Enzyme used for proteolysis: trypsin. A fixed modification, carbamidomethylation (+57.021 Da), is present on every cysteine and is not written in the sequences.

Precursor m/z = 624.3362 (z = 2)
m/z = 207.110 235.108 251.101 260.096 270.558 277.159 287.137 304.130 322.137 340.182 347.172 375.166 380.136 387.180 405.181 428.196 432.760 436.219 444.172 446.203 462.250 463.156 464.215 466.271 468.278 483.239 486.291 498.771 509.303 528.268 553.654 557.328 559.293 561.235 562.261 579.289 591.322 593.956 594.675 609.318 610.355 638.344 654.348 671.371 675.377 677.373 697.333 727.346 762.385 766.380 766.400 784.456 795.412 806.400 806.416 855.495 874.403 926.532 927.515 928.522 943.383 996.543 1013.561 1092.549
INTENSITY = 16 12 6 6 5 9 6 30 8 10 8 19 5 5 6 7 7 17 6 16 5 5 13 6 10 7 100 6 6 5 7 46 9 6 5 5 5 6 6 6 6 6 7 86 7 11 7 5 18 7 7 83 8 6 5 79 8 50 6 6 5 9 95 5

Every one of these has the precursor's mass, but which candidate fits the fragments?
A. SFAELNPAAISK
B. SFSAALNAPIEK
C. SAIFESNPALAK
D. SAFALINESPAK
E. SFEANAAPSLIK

B
Matched b and y ions stand at 2 for A, 11 for B, 0 for C, 0 for D and 2 for E.

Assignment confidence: 99%
Marked peaks:
486.29	y4
557.33	y5
671.37	y6
784.46	y7
855.50	y8
926.53	y9
1013.56	y10
235.11	b2
322.14	b3
464.22	b5
762.39	b8
468.28	y4-H2O
654.35	y6-NH3
996.54	y10-NH3
498.77	y10-NH3²⁺
304.13	b3-H2O
375.17	b4-H2O
446.20	b5-H2O
559.29	b6-H2O
207.11	a2
436.22	a5